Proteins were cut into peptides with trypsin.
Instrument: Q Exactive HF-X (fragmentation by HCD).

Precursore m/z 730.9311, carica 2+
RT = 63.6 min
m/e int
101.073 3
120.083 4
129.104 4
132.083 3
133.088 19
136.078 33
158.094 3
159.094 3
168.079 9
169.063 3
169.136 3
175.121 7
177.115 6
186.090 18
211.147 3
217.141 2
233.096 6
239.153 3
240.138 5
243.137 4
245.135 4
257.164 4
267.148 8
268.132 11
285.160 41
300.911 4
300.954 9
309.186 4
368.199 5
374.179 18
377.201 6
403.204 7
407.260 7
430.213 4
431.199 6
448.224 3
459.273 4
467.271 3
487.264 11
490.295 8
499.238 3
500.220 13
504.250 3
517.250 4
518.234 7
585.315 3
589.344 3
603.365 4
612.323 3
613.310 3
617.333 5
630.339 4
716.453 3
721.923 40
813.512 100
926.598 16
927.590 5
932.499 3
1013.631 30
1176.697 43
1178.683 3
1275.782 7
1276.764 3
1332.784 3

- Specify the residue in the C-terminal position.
  That is arginine (R).

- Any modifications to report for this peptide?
  No.

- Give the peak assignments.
  175.121 y1, 377.201 y3, 716.453 y6, 813.512 y7, 407.260 y7++, 926.598 y8, 1013.631 y9, 1176.697 y10, 1332.784 y12, 186.090 b2, 285.160 b3, 448.224 b4, 168.079 b2-H2O, 169.063 b2-NH3, 267.148 b3-H2O, 268.132 b3-NH3, 430.213 b4-H2O, 431.199 b4-NH3, 517.250 b5-H2O, 518.234 b5-NH3, 630.339 b6-H2O, 101.073 a1, 158.094 a2, 257.164 a3, 721.923 p-H2O++, 211.147 int(LP), 136.078 immonium Y

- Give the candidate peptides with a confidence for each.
  QGVYSLPLILAMR (confidence 99%)

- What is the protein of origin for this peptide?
  Polyprenyl synthetase family protein (MX635_02970, A0AAW8RCL6, Carnobacterium divergens), residues 240 to 252 (shared; other genes: 1).

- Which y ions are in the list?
  y1, y3, y6, y7, y8, y9, y10 and y12.